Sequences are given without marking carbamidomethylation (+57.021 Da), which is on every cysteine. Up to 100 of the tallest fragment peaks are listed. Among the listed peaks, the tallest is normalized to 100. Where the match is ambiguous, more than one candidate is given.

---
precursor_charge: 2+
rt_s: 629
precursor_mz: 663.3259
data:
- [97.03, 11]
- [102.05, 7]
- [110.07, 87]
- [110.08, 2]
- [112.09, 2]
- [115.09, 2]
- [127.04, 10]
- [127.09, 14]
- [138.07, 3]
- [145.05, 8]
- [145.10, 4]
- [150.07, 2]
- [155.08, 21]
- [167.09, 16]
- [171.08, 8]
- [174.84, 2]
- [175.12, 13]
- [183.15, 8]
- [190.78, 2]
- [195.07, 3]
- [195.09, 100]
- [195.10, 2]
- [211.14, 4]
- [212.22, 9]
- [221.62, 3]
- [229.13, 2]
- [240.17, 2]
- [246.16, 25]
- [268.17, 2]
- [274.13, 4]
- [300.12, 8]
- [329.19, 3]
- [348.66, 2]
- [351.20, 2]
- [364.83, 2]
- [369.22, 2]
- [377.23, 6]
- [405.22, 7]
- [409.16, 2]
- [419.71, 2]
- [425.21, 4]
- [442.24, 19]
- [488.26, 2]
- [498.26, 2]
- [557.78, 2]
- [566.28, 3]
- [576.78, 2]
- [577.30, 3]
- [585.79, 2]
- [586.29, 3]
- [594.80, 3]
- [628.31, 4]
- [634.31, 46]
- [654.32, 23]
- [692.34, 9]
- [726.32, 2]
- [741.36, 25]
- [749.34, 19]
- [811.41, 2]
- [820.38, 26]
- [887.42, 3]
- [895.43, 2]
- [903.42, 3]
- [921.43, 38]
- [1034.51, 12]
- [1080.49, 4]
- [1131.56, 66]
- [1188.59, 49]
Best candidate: HGPLTADGTTEAR
ID confidence: very strong
Competing matches: none found
Mods: none
Mass error: +0.1 ppm
Explained intensity: 80%
Bond coverage: 10 of 12
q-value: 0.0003
Organism: Homo sapiens
Peak assignments: y1 (175.12), y2 (246.16), y5 (577.30), y6 (634.31), y7 (749.34), y8 (820.38), y9 (921.43), y10 (1034.51), y11 (1131.56), y11++ (566.28), y12 (1188.59), y12++ (594.80), b2 (195.09), b4 (405.22), b7 (692.34), b11 (1080.49), y2-NH3 (229.13), y9-H2O (903.42), y12-H2O++ (585.79), y12-NH3++ (586.29), b3-H2O (274.13), b5-H2O (488.26), a2 (167.09), a4 (377.23), prec-H2O++ (654.32), internal GP-CO (127.09), internal GP (155.08), internal PL-CO (183.15), internal PL (211.14), internal GPL (268.17), internal GPLT (369.22), internal PLTAD (498.26), Imm-E (102.05), Imm-H (110.07), Imm-R-NH3 (112.09)

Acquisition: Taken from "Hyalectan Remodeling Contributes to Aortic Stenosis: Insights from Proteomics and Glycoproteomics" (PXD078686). Species: Homo sapiens. Proteins were cut into peptides with trypsin. Acquired on Q Exactive HF with HCD.